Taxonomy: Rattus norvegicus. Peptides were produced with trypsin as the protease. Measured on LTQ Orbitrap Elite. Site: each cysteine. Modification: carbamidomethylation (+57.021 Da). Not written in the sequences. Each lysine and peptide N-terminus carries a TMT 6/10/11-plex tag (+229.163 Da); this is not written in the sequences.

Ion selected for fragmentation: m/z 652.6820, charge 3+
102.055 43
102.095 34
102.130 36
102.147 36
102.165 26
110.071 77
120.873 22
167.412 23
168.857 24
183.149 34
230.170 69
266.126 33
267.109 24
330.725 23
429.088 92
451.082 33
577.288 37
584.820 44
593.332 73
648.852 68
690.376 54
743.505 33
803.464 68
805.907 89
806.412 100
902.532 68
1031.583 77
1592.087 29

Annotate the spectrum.
102.055	y1-H2O
110.071	immonium H
266.126	int(HQ)
267.109	int(EH)
577.288	b3
584.820	b8++
648.852	b9++
690.376	b4
803.464	b5
805.907	b12++
806.412	b12++ isotope
902.532	b6
1031.583	b7

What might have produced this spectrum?
1. SMELLVEHQAQDILT, probability 99%

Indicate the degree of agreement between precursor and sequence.
Theoretical m/z = 652.6818, thus error = +0.3 ppm.